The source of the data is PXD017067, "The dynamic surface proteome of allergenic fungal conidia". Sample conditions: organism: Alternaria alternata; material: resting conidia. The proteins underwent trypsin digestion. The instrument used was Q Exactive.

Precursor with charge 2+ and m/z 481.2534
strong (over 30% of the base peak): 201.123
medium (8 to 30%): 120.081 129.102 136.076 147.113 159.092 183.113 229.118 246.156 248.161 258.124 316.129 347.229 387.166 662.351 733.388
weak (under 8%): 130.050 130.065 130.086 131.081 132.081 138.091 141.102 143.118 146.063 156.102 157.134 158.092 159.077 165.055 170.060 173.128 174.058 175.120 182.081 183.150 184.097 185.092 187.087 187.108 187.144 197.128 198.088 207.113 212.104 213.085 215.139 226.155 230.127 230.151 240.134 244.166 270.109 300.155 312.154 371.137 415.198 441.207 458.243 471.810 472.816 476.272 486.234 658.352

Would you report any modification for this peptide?
No, nothing to report.

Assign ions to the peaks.
- y1, 147.113
- y2, 248.161
- y3, 347.229
- y4, 476.272
- y5, 662.351
- y6, 733.388
- b2, 229.118
- b3, 300.155
- b4, 486.234
- y1-H2O, 129.102
- y1-NH3, 130.086
- y2-H2O, 230.151
- y4-NH3(2+), 230.127
- a2, 201.123
- a4, 458.243
- internal AW, 258.124
- internal WE, 316.129
- internal AWE, 387.166
- internal WEV, 415.198
- immonium W, 159.092

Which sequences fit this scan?
DLAWEVTK
Chance of being right: 0.99
Next best: -

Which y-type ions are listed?
y1, y2, y3, y4, y5 and y6.